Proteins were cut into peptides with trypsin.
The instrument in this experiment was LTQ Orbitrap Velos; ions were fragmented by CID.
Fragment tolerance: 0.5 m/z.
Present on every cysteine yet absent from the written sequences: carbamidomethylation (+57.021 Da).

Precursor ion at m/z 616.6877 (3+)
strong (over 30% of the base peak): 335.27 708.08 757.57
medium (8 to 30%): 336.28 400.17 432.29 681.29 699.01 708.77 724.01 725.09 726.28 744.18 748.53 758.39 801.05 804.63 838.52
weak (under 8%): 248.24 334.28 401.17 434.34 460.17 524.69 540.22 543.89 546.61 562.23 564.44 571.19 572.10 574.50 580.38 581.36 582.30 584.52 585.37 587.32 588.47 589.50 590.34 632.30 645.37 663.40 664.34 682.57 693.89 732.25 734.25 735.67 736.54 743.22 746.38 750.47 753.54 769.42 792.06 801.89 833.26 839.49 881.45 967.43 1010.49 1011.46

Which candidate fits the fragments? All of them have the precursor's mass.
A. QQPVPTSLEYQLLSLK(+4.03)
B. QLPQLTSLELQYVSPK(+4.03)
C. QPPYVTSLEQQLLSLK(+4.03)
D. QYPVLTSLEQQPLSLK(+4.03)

Best fit: B
Compare the matched b and y ions: 1 for A, 11 for B, 4 for C and 1 for D.

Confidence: 99%
Identified fragments: {"248.24": "y2", "335.27": "y3", "432.29": "b8-18^2+", "434.34": "y4", "584.52": "y10^2+", "663.40": "b6-18", "681.29": "b6", "699.01": "b12-18^2+", "708.08": "b12^2+", "748.53": "b13-18^2+", "750.47": "b7-18", "757.57": "b13^2+", "801.05": "b14^2+", "838.52": "y7", "839.49": "y7 isotope", "881.45": "b8", "1010.49": "b9", "1011.46": "b9 isotope"}